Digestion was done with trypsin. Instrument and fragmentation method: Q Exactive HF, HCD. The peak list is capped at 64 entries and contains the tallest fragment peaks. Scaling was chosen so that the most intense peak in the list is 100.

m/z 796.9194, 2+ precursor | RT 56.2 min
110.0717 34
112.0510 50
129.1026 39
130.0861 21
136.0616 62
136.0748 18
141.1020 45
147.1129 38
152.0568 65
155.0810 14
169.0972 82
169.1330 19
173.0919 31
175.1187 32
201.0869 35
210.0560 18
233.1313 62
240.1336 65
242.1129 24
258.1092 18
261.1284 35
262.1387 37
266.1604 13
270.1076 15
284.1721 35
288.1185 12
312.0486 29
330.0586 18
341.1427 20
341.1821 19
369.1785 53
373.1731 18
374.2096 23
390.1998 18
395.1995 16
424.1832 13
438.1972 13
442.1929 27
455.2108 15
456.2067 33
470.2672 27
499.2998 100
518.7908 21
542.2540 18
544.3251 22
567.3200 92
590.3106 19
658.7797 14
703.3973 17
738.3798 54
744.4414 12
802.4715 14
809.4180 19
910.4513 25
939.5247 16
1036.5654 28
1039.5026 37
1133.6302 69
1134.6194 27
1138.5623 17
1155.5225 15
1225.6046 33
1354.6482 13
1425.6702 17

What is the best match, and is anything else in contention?
AEGTTPPHVITVQDK
Chance of being right: 99%

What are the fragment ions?
m/z 110.0717: Imm-H
m/z 129.1026: y1-H2O
m/z 130.0861: y1-NH3
m/z 147.1129: y1
m/z 173.0919: a2
m/z 201.0869: b2
m/z 258.1092: b3
m/z 262.1387: y2
m/z 270.1076: int EGT-H2O
m/z 288.1185: int EGT
m/z 341.1427: b4-H2O
m/z 373.1731: y3-NH3
m/z 390.1998: y3
m/z 442.1929: b5-H2O
m/z 470.2672: y8²⁺
m/z 518.7908: y9²⁺
m/z 544.3251: int PPHVI
m/z 567.3200: y10²⁺
m/z 590.3106: y5
m/z 703.3973: y6
m/z 802.4715: y7
m/z 939.5247: y8
m/z 1036.5654: y9
m/z 1133.6302: y10

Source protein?
Ubiquinone biosynthesis monooxygenase COQ6, mitochondrial (coq-6, O01884, Caenorhabditis elegans), residues 308 to 322.

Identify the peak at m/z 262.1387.
m/z 262.1387 = y2; the last 2 residues (DK), charge 1+.